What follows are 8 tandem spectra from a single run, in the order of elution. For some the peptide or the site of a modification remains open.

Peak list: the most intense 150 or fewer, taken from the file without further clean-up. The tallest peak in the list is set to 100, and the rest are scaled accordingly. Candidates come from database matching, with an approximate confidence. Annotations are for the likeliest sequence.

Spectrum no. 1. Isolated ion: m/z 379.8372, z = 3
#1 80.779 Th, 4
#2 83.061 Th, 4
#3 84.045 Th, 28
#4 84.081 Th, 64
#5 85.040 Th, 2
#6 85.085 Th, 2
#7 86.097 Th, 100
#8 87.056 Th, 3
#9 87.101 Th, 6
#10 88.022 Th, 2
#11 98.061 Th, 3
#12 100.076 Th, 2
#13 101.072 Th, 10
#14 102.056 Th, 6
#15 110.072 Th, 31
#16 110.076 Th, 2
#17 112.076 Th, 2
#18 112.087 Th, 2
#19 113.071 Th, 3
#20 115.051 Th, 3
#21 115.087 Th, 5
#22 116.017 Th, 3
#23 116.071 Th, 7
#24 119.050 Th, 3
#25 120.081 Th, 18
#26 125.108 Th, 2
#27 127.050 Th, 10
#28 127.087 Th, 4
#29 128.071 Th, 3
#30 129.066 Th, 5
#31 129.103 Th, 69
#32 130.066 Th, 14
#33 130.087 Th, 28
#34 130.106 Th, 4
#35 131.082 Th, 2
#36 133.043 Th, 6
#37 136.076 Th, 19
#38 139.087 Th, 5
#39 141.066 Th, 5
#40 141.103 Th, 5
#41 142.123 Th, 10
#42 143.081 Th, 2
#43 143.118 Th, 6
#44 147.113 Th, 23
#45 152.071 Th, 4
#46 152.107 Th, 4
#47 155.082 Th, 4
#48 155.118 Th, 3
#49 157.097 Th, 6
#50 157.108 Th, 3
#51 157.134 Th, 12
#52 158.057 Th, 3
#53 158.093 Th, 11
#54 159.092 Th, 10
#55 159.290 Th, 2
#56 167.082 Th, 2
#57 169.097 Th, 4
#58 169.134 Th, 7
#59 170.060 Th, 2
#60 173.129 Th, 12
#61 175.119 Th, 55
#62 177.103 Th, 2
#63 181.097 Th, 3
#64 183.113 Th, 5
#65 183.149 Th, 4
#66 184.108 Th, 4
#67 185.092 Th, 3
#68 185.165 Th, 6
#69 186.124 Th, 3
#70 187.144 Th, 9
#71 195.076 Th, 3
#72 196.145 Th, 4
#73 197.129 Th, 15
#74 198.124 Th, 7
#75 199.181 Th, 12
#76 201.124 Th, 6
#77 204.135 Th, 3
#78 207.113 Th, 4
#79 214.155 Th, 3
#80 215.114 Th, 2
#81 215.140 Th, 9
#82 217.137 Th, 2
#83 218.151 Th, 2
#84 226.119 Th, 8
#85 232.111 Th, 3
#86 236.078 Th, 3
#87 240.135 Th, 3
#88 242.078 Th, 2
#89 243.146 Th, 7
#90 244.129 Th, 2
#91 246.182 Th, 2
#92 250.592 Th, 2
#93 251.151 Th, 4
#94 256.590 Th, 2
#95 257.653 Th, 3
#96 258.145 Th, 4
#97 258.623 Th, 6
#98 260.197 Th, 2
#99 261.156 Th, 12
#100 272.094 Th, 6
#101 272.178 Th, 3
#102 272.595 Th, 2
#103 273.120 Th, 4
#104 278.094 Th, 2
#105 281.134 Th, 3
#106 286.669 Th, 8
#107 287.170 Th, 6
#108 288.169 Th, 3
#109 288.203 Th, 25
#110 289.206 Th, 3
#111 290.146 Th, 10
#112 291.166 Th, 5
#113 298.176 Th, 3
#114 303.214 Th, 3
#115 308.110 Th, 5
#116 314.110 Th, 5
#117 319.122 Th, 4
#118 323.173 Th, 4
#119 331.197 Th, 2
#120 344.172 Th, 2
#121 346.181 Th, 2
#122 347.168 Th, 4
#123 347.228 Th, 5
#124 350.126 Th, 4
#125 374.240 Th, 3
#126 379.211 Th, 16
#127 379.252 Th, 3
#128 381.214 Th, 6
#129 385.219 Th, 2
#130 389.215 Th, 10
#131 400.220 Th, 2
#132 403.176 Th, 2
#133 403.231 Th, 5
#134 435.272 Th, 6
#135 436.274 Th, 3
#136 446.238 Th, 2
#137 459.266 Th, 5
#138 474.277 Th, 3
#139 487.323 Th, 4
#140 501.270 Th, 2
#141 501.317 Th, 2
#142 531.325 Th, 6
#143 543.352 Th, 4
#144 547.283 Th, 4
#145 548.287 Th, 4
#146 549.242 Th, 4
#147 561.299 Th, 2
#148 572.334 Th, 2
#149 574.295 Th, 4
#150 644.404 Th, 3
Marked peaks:
175.119  y1
290.146  y2
389.215  y3
549.242  y4
115.051  b1
243.146  b2
403.176  b3
157.108  y1-18
158.093  y1-17
273.120  y2-17
226.119  b2-17
113.071  b2-18(2+)
87.056  a1
84.081  imm. K-17
112.087  imm. R-17
133.043  imm. C(cam)
159.092  imm. W
85.085  imm. K-17 13C
Ranking:
1. (cam)-GKC(cam)WC(cam)VDR - 20%
2. GK(cam)C(cam)WC(cam)VDR - 15%
The fragments leave the site open.

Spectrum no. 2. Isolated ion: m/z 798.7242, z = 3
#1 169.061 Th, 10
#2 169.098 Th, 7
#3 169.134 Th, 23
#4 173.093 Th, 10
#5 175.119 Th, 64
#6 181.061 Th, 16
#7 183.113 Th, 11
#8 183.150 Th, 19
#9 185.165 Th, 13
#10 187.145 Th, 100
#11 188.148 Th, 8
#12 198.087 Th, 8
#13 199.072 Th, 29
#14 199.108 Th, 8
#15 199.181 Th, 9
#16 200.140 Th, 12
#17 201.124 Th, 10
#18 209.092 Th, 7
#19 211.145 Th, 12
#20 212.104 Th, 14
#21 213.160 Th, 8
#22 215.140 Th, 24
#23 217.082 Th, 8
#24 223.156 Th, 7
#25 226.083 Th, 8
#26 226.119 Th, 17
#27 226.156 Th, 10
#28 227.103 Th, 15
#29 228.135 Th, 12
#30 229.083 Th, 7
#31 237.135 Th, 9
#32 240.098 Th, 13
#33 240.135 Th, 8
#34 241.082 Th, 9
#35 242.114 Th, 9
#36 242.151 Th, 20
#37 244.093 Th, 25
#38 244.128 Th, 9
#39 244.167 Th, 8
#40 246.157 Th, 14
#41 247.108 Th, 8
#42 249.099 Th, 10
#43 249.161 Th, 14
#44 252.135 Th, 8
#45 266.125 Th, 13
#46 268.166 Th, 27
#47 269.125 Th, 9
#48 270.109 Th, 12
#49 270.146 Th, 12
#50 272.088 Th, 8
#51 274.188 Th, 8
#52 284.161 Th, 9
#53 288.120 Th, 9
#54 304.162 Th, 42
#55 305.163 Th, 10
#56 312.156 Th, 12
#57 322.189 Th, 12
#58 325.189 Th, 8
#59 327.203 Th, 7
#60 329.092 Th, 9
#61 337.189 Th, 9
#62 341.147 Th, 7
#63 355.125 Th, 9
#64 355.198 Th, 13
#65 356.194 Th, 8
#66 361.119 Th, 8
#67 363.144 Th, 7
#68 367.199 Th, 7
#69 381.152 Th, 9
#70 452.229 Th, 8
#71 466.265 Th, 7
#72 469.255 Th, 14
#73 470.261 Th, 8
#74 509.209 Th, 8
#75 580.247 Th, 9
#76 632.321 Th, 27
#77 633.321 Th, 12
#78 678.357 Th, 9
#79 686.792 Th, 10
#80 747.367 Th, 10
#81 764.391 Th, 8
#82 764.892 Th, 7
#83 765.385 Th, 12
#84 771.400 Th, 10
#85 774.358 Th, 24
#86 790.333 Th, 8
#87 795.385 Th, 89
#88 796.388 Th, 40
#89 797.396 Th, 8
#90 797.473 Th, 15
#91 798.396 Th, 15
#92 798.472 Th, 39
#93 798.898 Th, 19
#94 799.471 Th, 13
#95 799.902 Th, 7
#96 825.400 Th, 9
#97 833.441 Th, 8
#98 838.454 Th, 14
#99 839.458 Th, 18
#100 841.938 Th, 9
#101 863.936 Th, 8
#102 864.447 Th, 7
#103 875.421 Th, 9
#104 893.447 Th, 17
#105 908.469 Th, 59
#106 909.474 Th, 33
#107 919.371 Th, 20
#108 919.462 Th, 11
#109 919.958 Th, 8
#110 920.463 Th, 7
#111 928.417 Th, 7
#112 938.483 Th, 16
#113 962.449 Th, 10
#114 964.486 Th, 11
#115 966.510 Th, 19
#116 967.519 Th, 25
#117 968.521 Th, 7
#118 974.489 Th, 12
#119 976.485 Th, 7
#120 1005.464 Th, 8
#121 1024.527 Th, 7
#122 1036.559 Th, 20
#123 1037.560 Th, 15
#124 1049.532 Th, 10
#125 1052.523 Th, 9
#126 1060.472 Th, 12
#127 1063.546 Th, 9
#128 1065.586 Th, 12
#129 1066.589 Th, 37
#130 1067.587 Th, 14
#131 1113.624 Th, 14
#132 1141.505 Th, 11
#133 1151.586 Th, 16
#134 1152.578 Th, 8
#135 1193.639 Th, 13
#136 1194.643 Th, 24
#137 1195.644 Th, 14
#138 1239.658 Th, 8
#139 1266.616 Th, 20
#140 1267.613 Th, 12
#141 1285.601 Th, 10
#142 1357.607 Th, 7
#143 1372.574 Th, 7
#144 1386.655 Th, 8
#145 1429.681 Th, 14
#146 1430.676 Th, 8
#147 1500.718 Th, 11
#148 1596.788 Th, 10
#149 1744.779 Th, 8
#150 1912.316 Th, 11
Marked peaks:
175.119  y1
322.189  y2
469.255  y3
632.321  y4
795.385  y5
908.469  y6
1036.559  y7
1151.586  y8
1266.616  y9
1429.681  y10
1500.718  y11
173.093  b2
765.385  b7
893.447  b8
964.486  b9
1357.607  b12
452.229  y3-17
268.166  b3-18
798.396  prec(3+)
381.152  internal HQD
509.209  internal HQDQ
470.261  y3 13C
633.321  y4 13C
796.388  y5 13C
797.396  y5 13C2
909.474  y6 13C
1037.560  y7 13C
1267.613  y9 13C
1430.676  y10 13C
Ranking:
1. ATIVHQDQAYDDKIYYFFR with an M+1 precursor - 90%
Matched intensity: 28%
Protein's organism: Homo sapiens

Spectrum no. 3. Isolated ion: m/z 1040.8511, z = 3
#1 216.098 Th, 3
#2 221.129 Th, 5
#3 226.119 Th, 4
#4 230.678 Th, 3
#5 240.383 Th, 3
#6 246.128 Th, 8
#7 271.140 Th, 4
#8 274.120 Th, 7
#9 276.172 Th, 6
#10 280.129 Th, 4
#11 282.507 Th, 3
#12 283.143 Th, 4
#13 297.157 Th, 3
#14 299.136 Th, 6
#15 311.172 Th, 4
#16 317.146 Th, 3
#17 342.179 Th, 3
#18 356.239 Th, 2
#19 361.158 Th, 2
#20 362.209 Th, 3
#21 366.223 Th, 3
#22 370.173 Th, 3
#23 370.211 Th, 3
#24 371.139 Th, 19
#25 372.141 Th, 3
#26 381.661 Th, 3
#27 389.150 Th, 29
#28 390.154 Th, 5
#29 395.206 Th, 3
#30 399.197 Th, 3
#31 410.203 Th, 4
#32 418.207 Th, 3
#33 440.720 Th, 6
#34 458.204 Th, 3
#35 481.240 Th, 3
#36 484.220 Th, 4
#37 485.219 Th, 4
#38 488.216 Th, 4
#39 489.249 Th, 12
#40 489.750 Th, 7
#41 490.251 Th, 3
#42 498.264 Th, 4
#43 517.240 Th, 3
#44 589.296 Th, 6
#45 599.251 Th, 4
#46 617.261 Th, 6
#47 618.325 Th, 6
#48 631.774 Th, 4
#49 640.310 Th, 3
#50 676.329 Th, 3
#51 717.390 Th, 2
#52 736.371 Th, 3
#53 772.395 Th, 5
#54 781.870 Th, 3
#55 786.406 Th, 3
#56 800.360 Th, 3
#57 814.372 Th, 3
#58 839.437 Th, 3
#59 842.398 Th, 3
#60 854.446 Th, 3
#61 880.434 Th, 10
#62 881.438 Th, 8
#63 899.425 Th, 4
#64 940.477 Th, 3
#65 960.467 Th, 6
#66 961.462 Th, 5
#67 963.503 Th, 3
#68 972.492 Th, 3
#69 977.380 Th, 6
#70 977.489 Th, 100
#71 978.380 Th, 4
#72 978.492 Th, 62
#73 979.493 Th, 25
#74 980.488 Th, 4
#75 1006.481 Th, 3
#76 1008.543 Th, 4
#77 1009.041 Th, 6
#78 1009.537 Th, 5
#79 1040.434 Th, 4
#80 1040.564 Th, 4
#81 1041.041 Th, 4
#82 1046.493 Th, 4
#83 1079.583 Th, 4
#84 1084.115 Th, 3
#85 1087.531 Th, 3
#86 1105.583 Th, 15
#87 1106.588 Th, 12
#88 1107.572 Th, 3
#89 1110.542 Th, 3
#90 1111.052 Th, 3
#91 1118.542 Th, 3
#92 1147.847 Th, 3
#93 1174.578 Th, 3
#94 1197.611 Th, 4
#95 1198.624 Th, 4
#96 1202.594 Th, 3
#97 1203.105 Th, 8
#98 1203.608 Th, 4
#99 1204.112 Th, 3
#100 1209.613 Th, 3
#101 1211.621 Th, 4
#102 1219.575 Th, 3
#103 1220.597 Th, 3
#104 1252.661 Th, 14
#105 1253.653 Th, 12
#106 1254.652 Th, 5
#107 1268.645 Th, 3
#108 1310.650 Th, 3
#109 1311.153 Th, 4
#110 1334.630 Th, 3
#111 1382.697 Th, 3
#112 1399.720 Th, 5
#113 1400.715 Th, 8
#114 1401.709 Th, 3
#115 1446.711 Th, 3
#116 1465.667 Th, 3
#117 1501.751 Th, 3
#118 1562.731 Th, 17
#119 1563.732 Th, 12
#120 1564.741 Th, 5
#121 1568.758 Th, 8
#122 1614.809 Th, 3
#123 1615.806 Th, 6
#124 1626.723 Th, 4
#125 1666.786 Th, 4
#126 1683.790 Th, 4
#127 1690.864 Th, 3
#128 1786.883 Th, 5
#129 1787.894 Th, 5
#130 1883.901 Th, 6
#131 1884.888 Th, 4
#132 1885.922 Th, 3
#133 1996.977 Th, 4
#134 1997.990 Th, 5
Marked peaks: no assignments
Ranking: unidentified

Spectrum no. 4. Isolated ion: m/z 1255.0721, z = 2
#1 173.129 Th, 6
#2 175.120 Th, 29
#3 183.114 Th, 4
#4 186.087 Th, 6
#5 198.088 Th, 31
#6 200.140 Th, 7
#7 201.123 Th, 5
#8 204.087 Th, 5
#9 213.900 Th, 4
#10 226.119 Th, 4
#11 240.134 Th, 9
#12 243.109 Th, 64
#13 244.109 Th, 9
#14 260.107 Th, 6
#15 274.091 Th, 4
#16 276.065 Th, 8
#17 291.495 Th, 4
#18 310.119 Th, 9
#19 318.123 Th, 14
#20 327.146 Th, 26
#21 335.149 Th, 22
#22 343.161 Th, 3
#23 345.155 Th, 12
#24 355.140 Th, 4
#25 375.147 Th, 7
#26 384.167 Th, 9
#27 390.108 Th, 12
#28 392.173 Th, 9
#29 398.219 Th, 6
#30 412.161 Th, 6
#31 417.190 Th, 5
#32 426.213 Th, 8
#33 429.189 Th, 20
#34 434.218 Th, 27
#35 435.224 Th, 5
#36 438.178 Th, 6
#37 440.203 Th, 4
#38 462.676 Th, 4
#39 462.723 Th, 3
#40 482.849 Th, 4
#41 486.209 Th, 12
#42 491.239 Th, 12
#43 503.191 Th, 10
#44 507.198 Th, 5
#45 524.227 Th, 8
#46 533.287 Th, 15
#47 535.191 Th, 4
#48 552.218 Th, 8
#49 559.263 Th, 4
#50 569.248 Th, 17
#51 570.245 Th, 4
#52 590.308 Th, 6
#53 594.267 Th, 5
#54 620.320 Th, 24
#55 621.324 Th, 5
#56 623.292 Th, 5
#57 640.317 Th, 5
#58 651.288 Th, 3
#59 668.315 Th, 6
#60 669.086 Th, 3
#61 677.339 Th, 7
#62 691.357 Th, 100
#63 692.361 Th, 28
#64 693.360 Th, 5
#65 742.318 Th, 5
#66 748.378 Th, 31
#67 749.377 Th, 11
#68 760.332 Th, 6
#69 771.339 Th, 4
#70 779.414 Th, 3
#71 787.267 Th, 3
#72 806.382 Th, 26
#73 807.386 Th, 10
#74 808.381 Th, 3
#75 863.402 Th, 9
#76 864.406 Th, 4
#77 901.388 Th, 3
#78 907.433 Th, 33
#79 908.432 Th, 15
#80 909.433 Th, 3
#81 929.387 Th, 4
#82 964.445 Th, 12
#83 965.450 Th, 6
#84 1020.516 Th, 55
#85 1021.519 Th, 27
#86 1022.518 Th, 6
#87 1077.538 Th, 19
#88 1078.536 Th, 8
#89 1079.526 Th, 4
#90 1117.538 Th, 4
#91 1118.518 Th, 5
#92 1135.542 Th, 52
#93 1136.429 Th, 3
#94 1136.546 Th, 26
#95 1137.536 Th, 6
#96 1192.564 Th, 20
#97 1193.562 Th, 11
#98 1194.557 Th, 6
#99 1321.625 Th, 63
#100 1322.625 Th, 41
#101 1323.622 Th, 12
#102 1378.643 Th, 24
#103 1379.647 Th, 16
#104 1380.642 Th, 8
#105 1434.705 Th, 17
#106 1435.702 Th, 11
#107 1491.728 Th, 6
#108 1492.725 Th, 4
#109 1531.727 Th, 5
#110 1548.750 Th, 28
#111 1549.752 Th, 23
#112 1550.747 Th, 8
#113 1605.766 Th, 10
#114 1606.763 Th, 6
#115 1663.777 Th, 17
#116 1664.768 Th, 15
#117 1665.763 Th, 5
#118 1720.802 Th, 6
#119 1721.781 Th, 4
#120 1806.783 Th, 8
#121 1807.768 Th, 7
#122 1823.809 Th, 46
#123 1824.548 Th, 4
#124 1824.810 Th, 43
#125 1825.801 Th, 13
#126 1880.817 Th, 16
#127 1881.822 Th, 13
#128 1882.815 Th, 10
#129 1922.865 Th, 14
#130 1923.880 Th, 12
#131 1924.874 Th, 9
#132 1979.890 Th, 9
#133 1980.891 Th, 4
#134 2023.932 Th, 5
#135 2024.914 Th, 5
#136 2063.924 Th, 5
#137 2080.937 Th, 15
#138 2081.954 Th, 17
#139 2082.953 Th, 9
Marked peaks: no assignments
Ranking: unassigned

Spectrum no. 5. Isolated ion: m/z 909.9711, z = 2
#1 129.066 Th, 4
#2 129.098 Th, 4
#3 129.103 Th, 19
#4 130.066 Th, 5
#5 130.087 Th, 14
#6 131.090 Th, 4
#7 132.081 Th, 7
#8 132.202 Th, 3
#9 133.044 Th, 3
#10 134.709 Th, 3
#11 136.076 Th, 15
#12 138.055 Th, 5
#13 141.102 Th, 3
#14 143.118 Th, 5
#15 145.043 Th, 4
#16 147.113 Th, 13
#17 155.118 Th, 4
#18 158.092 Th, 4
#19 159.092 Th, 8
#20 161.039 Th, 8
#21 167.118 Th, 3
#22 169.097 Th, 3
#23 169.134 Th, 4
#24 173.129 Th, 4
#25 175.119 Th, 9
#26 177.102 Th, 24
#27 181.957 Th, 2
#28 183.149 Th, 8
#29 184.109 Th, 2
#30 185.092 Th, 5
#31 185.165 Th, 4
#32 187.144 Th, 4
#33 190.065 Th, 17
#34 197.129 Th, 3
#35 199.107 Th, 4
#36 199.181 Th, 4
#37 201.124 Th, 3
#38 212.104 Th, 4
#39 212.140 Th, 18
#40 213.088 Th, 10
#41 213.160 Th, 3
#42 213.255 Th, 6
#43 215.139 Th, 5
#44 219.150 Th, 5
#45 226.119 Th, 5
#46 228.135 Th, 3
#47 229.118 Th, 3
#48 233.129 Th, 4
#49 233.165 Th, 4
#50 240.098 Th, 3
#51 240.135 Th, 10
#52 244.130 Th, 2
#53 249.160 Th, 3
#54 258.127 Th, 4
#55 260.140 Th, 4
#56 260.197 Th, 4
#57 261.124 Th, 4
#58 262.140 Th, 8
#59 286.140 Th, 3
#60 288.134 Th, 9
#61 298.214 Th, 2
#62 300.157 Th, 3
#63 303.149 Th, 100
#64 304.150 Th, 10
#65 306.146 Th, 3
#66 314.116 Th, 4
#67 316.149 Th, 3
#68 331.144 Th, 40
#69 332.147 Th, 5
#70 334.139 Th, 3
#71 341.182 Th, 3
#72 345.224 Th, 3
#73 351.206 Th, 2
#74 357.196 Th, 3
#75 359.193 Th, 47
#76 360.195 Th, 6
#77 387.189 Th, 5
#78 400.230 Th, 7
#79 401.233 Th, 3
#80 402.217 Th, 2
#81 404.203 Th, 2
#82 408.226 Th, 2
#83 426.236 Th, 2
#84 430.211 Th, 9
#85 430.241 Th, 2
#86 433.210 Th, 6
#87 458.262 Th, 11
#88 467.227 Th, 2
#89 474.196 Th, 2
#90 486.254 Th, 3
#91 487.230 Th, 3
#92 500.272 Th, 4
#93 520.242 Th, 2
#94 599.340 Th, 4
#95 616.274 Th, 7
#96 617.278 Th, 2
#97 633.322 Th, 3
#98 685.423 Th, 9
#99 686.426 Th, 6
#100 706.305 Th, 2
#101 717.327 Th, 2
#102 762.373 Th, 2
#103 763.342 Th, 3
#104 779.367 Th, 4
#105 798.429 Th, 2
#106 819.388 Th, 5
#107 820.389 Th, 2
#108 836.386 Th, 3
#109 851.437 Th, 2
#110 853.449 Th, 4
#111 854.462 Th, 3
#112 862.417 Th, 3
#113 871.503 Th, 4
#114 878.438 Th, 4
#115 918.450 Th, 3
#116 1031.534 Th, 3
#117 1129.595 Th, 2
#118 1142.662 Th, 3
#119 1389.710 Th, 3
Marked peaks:
147.113  y1
262.140  y2
359.193  y3
458.262  y4
1389.710  y13
331.144  b2
430.211  b3
487.230  b4
616.274  b5
763.342  b6
862.417  b7
129.103  y1-18
130.087  y1-17
244.130  y2-18
341.182  y3-18
190.065  a1
303.149  a2
402.217  a3
169.134  internal VP-28
185.092  internal PD-28
185.165  internal LV-28
197.129  internal VP
213.088  internal PD
213.160  internal LV
286.140  internal VGE
298.214  internal ALL
300.157  internal DAL
334.139  internal GEF
387.189  internal SDAL
433.210  internal VGEF
133.044  imm. C(cam)
131.090  y1-17 13C
304.150  a2 13C
332.147  b2 13C
360.195  y3 13C
617.278  b5 13C
Ranking:
1. (cam)-C(cam)LVGEFVSDALLVPDK - 70%

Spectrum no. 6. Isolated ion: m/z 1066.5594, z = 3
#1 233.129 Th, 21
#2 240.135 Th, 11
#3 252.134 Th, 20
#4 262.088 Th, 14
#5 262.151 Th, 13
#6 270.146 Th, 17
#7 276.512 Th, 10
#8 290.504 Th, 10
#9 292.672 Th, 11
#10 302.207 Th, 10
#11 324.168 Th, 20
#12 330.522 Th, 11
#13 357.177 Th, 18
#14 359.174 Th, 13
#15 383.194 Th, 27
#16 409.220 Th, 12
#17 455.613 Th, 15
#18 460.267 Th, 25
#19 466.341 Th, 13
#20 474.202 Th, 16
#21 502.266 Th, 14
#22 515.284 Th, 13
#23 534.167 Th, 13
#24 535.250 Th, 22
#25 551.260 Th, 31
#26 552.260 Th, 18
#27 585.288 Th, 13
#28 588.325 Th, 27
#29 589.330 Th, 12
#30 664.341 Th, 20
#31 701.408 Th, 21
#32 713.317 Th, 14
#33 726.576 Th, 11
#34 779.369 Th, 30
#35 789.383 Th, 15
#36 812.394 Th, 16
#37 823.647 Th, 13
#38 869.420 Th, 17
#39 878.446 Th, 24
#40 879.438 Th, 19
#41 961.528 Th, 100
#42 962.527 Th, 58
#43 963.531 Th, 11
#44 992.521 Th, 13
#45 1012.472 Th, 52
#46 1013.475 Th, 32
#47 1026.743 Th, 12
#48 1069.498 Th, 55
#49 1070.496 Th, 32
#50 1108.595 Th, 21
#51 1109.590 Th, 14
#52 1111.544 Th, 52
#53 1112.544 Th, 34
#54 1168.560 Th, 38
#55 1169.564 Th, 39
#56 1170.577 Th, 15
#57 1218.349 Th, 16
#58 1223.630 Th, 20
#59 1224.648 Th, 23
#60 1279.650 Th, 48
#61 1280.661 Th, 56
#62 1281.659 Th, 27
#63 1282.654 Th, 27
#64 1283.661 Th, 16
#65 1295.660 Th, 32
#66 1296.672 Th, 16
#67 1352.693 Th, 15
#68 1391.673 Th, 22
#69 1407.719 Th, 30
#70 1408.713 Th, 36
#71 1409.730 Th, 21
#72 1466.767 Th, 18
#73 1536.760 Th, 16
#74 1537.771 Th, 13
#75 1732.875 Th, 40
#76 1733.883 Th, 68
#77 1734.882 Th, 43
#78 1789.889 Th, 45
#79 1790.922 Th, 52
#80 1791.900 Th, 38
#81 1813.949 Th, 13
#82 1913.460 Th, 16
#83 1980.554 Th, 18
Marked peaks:
460.267  y3
588.325  y4
701.408  y5
961.528  y7
1108.595  y8
1279.650  y10
1407.719  y11
1536.760  y12
1732.875  y14
324.168  b3
713.317  b6
812.394  b7
1069.498  b9
535.250  b9(2+)
1168.560  b10
1352.693  b12
1790.922  b16
357.177  internal VAE(cam)
359.174  internal NFP
502.266  internal PYLQ
589.330  y4 13C
962.527  y7 13C
963.531  y7 13C2
1070.496  b9 13C
1109.590  y8 13C
1169.564  b10 13C
1170.577  b10 13C2
1280.661  y10 13C
1281.659  y10 13C2
1282.654  y10 13C3
1408.713  y11 13C
1537.771  y12 13C
1733.883  y14 13C
1734.882  y14 13C2
Ranking:
1. SVHPYEVAE(cam)VIALPVEQGNFPYLQWVR - 65%

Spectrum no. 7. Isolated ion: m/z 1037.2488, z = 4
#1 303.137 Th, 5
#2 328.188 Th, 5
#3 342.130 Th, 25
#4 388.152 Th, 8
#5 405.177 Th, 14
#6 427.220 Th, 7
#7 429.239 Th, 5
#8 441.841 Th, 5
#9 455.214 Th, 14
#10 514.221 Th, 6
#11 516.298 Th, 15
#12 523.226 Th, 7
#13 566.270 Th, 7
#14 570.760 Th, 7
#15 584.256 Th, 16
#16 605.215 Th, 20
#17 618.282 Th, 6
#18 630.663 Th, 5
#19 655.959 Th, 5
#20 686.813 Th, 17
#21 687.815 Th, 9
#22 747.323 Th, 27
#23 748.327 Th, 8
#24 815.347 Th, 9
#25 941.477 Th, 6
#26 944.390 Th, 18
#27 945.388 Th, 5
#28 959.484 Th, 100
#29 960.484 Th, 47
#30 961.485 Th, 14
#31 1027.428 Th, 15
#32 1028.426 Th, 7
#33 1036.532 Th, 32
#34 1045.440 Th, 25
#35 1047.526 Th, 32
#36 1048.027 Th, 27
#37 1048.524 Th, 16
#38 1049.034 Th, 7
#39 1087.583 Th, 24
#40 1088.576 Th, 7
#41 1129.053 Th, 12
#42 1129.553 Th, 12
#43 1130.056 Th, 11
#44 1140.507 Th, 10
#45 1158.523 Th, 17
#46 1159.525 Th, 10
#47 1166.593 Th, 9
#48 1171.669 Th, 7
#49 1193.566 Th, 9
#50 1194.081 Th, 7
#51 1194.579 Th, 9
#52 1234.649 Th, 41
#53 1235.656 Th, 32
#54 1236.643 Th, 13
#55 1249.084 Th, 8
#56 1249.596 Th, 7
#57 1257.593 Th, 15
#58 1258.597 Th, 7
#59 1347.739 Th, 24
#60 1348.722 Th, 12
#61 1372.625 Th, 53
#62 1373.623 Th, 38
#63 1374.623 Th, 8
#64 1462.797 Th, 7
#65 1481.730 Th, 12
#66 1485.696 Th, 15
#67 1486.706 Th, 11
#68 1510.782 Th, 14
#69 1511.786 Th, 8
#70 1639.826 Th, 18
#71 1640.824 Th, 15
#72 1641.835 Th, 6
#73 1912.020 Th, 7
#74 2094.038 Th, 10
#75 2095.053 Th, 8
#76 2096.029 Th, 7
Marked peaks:
516.298  y4
959.484  y8
1087.583  y9
1234.649  y10
1347.739  y11
1510.782  y12
1639.826  y13
941.477  y15(2+)
2094.038  y17
1047.526  y17(2+)
1129.053  y18(2+)
1193.566  y19(2+)
605.215  b4
815.347  b6
944.390  b7
1045.440  b8
523.226  b8(2+)
1158.523  b9
1257.593  b10
1372.625  b11
686.813  b11(2+)
1485.696  b12
1249.084  y20-17(2+)
1027.428  b8-18
514.221  b8-18(2+)
1140.507  b9-18
570.760  b9-18(2+)
328.188  internal LVD
342.130  internal PDE
405.177  internal FQE
455.214  internal PDEI
584.256  internal PDEIE
747.323  internal PDEIEY
748.327  internal PDEIEY 13C
945.388  b7 13C
960.484  y8 13C
961.485  y8 13C2
1028.426  b8-18 13C
1048.027  y17(2+) 13C
1048.524  y17(2+) 13C2
1049.034  y17(2+) 13C3
1129.553  y18(2+) 13C
1130.056  y18(2+) 13C2
1159.525  b9 13C
1235.656  y10 13C
1249.596  y20-17(2+) 13C
1258.597  b10 13C
1373.623  b11 13C
1374.623  b11 13C2
1486.706  b12 13C
1511.786  y12 13C
1640.824  y13 13C
1641.835  y13 13C2
2095.053  y17 13C
Ranking:
1. SYC(cam)H(cam)PIETLVDIFQEYPDEIEYIFKPSC(cam)VPLMR - 60%
2. (cam)-SYC(cam)HPIETLVDIFQEYPDEIEYIFKPSC(cam)VPLMR - 10%
The fragments leave the site open.

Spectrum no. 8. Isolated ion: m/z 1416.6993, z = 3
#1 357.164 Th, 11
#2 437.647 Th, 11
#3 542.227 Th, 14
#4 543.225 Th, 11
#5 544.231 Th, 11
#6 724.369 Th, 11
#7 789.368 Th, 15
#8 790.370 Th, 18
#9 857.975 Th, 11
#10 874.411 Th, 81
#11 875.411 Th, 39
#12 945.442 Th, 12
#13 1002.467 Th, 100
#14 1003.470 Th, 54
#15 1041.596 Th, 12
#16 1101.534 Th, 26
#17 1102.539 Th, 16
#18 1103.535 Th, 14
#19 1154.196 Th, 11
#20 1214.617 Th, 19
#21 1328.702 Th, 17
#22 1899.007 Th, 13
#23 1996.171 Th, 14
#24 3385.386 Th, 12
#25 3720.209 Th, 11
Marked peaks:
874.411  y6
945.442  y7
1002.467  y8
1101.534  y9
1214.617  y10
875.411  y6 13C
1003.470  y8 13C
1102.539  y9 13C
1103.535  y9 13C2
Ranking:
1. QVLEGSQVGAYFGSAIALADLNNDGWQDLLVGAPYYFER with an M+1 precursor - 40%
2. QVLEGSQVGAYFGSAIALADLNN(deam)DGWQDLLVGAPYYFER - 10%
3. QVLEGSQVGAYFGSAIALADLN(deam)NDGWQDLLVGAPYYFER - 10%
The extra dalton could be deamidation or an isotope peak.

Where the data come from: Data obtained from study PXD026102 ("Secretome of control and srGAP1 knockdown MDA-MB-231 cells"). Material from Homo sapiens was analysed. The study asks how knockdown of the Rho GTPase-activating protein srGAP1 changes the proteins secreted by MDA-MB-231 breast cancer cells, in relation to metastasis. Conditioned media from control and srGAP1 shRNA knockdown cells were compared by label-free proteomics, with three biological replicates each measured in technical duplicate. Sample details: strain: MDA-MB-231; material: conditioned medium (secretome); health: breast cancer; time: 48 h conditioning. Digest: trypsin. The instrument was Q Exactive HF.